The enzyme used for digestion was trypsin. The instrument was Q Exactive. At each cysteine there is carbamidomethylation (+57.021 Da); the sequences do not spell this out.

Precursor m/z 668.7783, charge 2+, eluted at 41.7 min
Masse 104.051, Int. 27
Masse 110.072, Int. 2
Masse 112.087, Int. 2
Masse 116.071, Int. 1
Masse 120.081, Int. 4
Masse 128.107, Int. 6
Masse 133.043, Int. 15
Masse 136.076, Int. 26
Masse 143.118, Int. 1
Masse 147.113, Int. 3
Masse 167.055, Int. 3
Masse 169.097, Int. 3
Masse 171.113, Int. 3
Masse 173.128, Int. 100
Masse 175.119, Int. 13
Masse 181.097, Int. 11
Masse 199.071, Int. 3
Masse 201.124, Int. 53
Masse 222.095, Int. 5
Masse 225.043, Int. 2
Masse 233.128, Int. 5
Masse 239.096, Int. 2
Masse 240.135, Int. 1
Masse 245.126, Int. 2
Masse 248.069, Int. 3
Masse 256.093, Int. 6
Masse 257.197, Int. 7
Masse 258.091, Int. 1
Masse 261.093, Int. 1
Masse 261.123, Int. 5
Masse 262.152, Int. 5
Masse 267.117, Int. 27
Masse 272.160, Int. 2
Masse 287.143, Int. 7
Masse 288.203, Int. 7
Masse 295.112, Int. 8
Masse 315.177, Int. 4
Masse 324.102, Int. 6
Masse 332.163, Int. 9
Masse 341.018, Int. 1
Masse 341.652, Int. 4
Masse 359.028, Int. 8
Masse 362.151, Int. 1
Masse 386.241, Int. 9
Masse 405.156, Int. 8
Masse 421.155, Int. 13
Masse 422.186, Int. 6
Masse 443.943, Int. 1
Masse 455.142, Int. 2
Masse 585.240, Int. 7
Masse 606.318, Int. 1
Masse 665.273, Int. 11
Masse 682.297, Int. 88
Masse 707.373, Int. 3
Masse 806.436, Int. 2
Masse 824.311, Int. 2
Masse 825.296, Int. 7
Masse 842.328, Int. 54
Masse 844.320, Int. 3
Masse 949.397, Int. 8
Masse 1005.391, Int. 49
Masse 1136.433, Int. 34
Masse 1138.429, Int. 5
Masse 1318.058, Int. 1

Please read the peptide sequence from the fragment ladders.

With a charge of 2+, the precursor at m/z 668.7783 amounts to 1335.542 Da as a neutral molecule.

Here is the y series, read from the C-terminus and starting from water plus a proton (19.018):
y1 175.119: +156.101 = R
y2 262.152: +87.033 = S
y3 422.186: +160.034 = C(+57.02)
y4 585.240: +163.054 = Y
y5 682.297: +97.057 = P
y6 842.328: +160.031 = C(+57.02)
y7 1005.391: +163.063 = Y
y8 1136.433: +131.042 = M
Mass difference, last y ion to MH+: 200.12 = perhaps L/I + S, or T + V (order unknown)

Take a proton (1.007) as the start and read the b series from the N-terminus:
b2 201.124: +200.117 = perhaps L/I + S, or T + V (order unknown)
b3 332.163: +131.039 = M

Putting the steps together: <gap 200.117>MYCPYCSR. This is not a full sequence.

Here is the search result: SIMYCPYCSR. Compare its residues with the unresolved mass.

Gap 200.117 -> SI (200.116)
Its calculated mass is 1335.541 Da, and the precursor gives 1335.542.

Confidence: secure, 99%
Fragment matches: imm(M) 104.051, imm(R-NH3) 112.087, imm(C(cam)) 133.043, imm(Y) 136.076, a2 173.128, y1 175.119, b2 201.124, int. PY-CO 233.128, y2-NH3 245.126, int. CS 248.069, int. CP 258.091, int. PY 261.123, y2 262.152, int. MY-CO 267.117, int. MY 295.112, int. YC 324.102, b3 332.163, y5^2 341.652, y3-NH3 405.156, int. YCP 421.155, y3 422.186, int. MYC 455.142, y4 585.240, y5-NH3 665.273, y5 682.297, y6-H2O 824.311, y6-NH3 825.296, y6 842.328, y7 1005.391, y8 1136.433